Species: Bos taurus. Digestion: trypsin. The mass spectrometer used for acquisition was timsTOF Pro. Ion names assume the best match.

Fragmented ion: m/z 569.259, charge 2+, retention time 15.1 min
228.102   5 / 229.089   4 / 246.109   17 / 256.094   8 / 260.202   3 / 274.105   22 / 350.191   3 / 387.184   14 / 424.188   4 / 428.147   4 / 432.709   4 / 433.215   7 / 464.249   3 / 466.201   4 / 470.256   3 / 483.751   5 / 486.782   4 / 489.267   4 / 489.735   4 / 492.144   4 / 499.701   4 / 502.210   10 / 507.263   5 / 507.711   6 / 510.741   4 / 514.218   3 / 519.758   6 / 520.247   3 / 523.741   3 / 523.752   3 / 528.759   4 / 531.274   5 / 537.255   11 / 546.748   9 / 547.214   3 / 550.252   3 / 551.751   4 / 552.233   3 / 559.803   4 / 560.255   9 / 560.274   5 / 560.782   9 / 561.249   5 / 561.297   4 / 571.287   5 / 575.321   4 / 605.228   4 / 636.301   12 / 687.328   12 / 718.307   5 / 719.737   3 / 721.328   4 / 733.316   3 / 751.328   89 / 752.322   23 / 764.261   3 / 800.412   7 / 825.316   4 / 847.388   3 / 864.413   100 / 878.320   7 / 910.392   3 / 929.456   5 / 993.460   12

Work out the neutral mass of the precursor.
1136.503 Da; that is (m/z − 1.00728) times 2.

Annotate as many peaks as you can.
y4 = 489.267, y5 +M(ox) = 636.301, y6 +D = 751.328, y7 +I = 864.413, y7^2+ = 432.709, y8 +E = 993.460, b2 +(cam)-SE = 274.105, b3 +I = 387.184, b4 +D = 502.210, b7 +M(ox)ND = 878.320, y6-CH4SO = 687.328, y6-H2O = 733.316, y7-CH4SO = 800.412, y7-NH3 = 847.388, y8-CH4SO = 929.456, b2-H2O = 256.094, a2 = 246.109, prec-CH4SO^2+ = 537.255, prec-H2O^2+ = 560.255

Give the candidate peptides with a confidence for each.
(cam)-SEIDM(ox)NDIK
Est. probability: 0.85

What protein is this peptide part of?
Annexin A1 (ANXA1, P46193), residues 304 to 312; number of other genes with the same peptide: 1.